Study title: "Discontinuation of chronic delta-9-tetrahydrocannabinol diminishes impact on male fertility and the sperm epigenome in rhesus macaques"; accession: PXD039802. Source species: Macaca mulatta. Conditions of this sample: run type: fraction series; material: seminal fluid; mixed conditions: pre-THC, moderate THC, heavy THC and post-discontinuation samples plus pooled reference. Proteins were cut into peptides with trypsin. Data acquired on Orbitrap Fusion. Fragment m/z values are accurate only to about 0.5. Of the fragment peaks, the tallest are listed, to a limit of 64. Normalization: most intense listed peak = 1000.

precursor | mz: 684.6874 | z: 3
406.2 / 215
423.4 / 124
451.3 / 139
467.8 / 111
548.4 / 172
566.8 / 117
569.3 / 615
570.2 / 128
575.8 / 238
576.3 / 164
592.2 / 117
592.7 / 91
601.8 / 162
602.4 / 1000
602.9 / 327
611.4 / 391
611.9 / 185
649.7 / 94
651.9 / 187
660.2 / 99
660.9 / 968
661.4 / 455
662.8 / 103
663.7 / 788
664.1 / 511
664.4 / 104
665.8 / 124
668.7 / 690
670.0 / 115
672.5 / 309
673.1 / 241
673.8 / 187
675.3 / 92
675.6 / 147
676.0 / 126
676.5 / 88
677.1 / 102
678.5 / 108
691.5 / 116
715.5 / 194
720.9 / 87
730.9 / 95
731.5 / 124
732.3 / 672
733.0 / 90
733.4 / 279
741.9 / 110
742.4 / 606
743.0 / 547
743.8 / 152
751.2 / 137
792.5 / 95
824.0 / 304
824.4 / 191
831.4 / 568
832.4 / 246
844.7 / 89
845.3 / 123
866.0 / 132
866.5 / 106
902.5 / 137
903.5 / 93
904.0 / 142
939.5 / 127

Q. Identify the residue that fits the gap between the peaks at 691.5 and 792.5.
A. A residue mass of 101.0, that of threonine (T), matches the observed gap of 101.0.

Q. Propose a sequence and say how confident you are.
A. {"[+304.2071]-LSSVTAADTAVYYC[+57.0215]AR": "99%"}

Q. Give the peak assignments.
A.
406.2: y3
569.3: y4
570.2: y4+i
575.8: b9^2
602.4: b10-H2O^2
611.4: b10^2
660.9: b11^2
691.5: b4
730.9: y13^2
732.3: y5
742.4: b12^2
792.5: b5
824.0: b13^2
831.4: y6
832.4: y6+i
902.5: y7
903.5: y7+i
904.0: b14^2
939.5: b15^2

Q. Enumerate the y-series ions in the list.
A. y3, y4, y5, y6, y7 and y13.

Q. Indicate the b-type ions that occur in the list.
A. b4, b5, b9, b10, b11, b12, b13, b14 and b15.

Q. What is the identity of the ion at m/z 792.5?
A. m/z 792.5 represents b5, namely the first 5 residues (LSSVT), charge 1+.

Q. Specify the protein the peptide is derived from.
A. Ig-like domain-containing protein (LOC106999628, A0A5F7ZS87), residues 110 to 125; it is shared, with other genes numbering 22.